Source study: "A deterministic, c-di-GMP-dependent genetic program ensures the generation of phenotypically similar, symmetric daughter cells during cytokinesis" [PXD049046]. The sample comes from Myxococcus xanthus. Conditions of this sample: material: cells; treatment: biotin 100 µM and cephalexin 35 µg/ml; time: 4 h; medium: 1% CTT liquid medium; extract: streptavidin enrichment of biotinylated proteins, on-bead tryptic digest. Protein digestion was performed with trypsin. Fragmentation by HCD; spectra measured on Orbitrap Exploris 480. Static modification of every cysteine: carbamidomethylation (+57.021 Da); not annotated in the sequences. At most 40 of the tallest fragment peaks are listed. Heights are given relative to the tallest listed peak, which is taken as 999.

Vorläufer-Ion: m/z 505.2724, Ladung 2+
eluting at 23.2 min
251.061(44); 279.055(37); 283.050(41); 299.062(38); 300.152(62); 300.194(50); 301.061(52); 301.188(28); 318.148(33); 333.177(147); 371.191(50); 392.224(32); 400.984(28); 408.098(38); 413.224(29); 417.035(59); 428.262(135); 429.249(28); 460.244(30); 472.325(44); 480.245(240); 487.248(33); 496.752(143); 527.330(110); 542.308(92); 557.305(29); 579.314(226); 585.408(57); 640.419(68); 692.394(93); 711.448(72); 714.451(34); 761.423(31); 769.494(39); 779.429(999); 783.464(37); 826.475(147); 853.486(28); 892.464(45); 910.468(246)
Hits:
  VMSIVFGEK: near certain
Mods: none
Theoretical neutral mass: 1008.5314 Da
Bonds covered: 6 of 8
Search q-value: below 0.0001
Observed mass: 1008.530 Da
Peaks accounted for: {"300.194": "internal-SIV", "318.148": "b_3", "333.177": "y_3", "413.224": "b_4-H2O", "480.245": "y_4", "579.314": "y_5", "692.394": "y_6", "761.423": "y_7-H2O", "779.429": "y_7", "892.464": "y_8-H2O", "910.468": "y_8"}
Another precursor seems to contribute: ALDALVPVGR [z=2] - b_4 371.191, y_4 428.262, y_5 527.330, y_7 711.448, y_8 826.475